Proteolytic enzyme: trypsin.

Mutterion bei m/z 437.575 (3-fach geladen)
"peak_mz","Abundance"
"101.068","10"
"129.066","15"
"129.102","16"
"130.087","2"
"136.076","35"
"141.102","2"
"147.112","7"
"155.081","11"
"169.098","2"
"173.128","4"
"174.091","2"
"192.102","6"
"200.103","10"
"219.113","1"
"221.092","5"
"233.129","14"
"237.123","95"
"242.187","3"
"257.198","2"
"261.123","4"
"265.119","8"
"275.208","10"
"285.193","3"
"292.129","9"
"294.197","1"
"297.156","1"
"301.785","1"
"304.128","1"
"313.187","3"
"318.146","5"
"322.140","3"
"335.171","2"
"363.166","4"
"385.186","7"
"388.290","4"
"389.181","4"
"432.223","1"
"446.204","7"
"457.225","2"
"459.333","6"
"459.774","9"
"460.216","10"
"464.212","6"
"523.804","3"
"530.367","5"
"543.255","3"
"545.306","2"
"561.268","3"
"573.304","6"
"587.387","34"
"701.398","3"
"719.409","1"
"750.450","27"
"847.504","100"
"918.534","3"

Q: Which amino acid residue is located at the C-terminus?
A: K = lysine.

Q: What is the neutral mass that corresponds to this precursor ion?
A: 1309.703 Da; that is (m/z − 1.00728) times 3.

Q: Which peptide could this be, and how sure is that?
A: TYGAAPYGAAIKK
Estimated confidence: 0.99

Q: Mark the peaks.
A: 129.066 = internal GA, 129.102 = y1-H2O, 130.087 = y1-NH3, 136.076 = immonium Y, 141.102 = internal AP-CO, 147.112 = y1, 169.098 = internal AP, 200.103 = internal GAA, 221.092 = internal YG, 233.129 = internal PY-CO, 237.123 = a2, 242.187 = internal IK, 257.198 = y2-H2O, 261.123 = internal PY, 265.119 = b2, 275.208 = y2, 292.129 = internal YGA, 294.197 = y6 2+, 297.156 = internal GAAP, 304.128 = b3-H2O, 313.187 = internal GAAI, 318.146 = internal PYG, 322.140 = b3, 363.166 = internal YGAA, 388.290 = y3, 389.181 = internal APYG, 446.204 = b5-H2O, 459.333 = y4, 459.774 = y9 2+, 460.216 = internal PYGAA, 464.212 = b5, 523.804 = y11 2+, 530.367 = y5, 543.255 = b6-H2O, 561.268 = b6, 573.304 = internal PYGAAI, 587.387 = y6, 750.450 = y7, 847.504 = y8, 918.534 = y9

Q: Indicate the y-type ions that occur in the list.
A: y1, y2, y3, y4, y5, y6, y7, y8, y9 and y11.

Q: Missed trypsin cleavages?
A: Yes, 1; the enzyme did not cut after K12.